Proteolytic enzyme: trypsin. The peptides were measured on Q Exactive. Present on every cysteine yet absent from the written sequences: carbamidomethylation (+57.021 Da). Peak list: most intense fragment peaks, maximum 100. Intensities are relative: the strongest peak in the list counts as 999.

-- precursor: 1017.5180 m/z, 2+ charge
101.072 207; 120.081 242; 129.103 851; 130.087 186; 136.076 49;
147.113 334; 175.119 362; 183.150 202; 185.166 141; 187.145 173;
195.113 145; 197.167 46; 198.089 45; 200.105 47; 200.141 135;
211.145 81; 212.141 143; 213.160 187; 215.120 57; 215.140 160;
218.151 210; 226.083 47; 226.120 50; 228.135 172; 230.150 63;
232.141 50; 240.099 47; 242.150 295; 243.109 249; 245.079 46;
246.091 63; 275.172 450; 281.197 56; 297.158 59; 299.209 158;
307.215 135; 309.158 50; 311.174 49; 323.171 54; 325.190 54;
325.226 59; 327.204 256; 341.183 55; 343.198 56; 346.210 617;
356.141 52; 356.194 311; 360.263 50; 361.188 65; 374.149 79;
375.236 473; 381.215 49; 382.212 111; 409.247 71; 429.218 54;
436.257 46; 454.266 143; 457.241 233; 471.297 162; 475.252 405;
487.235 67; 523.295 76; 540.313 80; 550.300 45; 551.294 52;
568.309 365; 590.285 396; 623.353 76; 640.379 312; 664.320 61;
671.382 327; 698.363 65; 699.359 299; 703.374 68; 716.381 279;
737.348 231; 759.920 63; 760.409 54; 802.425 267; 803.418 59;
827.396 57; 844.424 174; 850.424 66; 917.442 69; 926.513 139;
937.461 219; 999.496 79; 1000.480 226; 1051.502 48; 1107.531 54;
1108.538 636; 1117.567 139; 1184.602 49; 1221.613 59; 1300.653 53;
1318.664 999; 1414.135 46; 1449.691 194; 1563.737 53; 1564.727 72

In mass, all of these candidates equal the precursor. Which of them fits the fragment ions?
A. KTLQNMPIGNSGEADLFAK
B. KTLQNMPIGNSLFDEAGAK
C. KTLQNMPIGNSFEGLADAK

The peptide is KTLQNMPIGNSLFDEAGAK (B). Counting the matched b and y ions gives 15 for A, 20 for B and 16 for C.

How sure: very strong, 99%
Peaks accounted for: 147.113 (y1) | 218.151 (y2) | 275.172 (y3) | 346.210 (y4) | 475.252 (y5) | 590.285 (y6) | 737.348 (y7) | 850.424 (y8) | 937.461 (y9) | 1051.502 (y10) | 1108.538 (y11) | 1221.613 (y12) | 1318.664 (y13) | 1449.691 (y14) | 1563.737 (y15) | 230.150 (b2) | 471.297 (b4) | 716.381 (b6) | 926.513 (b8) | 1184.602 (b11) | 129.103 (y1-H2O) | 130.087 (y1-NH3) | 200.141 (y2-H2O) | 457.241 (y5-H2O) | 1300.653 (y13-H2O) | 212.141 (b2-H2O) | 325.226 (b3-H2O) | 454.266 (b4-NH3) | 568.309 (b5-NH3) | 698.363 (b6-H2O) | 699.359 (b6-NH3) | 183.150 (internal PI-CO) | 187.145 (internal TL-CO) | 200.105 (internal AGA) | 211.145 (internal PI) | 215.140 (internal TL) | 242.150 (internal LQ) | 243.109 (internal QN) | 245.079 (internal DE) | 246.091 (internal NM) | 325.190 (internal TLQ-H2O) | 343.198 (internal TLQ) | 356.194 (internal LQN) | 374.149 (internal QNM) | 382.212 (internal PIGN) | 487.235 (internal LQNM) | 101.072 (Q immonium) | 120.081 (F immonium) | 1564.727 (y15 isotope)